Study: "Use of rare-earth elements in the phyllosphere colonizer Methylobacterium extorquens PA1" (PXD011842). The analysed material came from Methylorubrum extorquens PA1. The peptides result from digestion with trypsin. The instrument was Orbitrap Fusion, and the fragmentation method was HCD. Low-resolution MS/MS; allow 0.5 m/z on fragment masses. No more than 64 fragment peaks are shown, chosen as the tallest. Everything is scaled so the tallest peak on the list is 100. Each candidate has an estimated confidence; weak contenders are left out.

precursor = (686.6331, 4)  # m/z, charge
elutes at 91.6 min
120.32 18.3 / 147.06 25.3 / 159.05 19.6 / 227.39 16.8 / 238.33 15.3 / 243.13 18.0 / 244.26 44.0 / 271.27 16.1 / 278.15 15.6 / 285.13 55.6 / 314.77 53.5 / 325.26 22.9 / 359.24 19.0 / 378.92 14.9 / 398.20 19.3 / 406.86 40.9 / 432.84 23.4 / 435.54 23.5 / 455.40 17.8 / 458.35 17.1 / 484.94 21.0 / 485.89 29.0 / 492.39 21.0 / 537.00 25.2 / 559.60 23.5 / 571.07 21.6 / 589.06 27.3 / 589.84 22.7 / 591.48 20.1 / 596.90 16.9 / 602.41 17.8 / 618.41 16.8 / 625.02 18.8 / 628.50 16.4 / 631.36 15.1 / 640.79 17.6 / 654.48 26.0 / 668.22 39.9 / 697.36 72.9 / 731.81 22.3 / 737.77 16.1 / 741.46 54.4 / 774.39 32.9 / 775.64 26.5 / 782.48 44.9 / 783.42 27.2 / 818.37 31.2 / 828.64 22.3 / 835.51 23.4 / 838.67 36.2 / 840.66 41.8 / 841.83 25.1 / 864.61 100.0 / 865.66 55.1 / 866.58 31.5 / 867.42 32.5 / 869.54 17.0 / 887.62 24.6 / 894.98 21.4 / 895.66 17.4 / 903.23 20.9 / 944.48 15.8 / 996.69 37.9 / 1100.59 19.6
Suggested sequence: WGRLDIVVGNAGILGNLMPVSHVTPK
Certainty: confident, 99%
Theoretical neutral mass: 2742.5003 Da
Mass error: +1.1 ppm
Intensity explained: 35%
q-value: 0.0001
Organism: Methylorubrum extorquens
Observed mass: 2742.503 Da
Order not fixed by the main ion series: W1-D5, N10-A11, G12-I13, L14-N16, L17-M18, P19-T24
Marked peaks: 147.06 [y1], 244.26 [y2], 314.77 [b5^2], 432.84 [y8^2], 591.48 [b11^2], 628.50 [b5], 697.36 [y13^2], 741.46 [b6], 818.37 [b16^2], 840.66 [b7], 841.83 [b7 isotope], 864.61 [y8], 865.66 [y8 isotope], 903.23 [y18^2], 996.69 [b9]